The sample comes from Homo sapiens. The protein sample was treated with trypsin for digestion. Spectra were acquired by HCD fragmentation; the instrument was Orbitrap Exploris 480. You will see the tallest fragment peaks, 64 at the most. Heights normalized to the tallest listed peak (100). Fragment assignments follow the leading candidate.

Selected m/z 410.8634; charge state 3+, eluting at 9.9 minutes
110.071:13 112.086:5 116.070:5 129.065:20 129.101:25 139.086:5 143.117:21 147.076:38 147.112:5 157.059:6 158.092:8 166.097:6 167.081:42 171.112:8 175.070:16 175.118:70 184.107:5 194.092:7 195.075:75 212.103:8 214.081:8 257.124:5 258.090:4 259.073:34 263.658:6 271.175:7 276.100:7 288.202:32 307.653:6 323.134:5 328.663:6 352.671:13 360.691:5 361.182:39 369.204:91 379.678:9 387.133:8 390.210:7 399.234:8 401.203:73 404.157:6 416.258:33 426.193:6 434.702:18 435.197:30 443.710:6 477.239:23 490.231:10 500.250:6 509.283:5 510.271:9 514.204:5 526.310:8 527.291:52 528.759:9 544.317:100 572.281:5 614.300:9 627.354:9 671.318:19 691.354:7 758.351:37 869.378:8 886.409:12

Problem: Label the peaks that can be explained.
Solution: 175.118 is y1; 390.210 is y3; 477.239 is y4; 614.300 is y5; 307.653 is y5²⁺; 671.318 is y6; 758.351 is y7; 379.678 is y7²⁺; 886.409 is y8; 443.710 is y8²⁺; 500.250 is y9²⁺; 528.759 is y10²⁺; 572.281 is y11²⁺; 175.070 is b2; 158.092 is y1-NH3; 869.378 is y8-NH3; 434.702 is y8-H2O²⁺; 435.197 is y8-NH3²⁺; 157.059 is b2-H2O; 214.081 is b3-H2O; 147.076 is a2; 110.071 is immonium H; 112.086 is immonium R-NH3

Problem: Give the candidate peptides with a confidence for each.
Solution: SSGLQSGHSSQR
Estimated confidence: firm

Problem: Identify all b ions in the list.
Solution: b2.

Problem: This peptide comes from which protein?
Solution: AF4/FMR2 family member 4 (AFF4, Q9UHB7), residues 124 to 135.